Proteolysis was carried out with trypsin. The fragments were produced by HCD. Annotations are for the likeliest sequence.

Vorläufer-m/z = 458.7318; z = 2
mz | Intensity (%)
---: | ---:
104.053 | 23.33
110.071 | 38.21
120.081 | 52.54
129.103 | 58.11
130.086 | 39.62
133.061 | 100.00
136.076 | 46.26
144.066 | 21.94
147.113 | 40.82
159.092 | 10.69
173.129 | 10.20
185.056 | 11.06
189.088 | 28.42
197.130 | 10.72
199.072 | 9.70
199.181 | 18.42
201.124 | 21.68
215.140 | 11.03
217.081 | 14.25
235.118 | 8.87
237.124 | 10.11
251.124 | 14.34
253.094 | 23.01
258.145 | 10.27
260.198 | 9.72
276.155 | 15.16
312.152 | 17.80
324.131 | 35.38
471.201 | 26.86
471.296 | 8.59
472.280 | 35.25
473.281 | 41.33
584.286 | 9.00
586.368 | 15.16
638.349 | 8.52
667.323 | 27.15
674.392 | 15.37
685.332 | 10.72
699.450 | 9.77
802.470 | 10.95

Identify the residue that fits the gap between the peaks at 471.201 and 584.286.
Peak-to-peak difference 113.085; matches leucine or isoleucine (L/I), residue mass 113.084.

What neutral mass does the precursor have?
Neutral mass: 915.449 Da; formula: (m/z − 1.00728) × 2.

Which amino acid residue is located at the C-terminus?
Asparagine, N.

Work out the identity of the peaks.
133.061,y1 +N
253.094,b2 +DH
324.131,b3 +A
471.201,b4 +F
584.286,b5 +L
685.332,b6 +T
667.323,b6-H2O
110.071,H immonium
120.081,F immonium

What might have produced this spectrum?
#1 DHAFLTVN, probability 99%

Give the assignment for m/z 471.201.
m/z 471.201 represents b4, namely the first 4 residues (DHAF), charge 1+.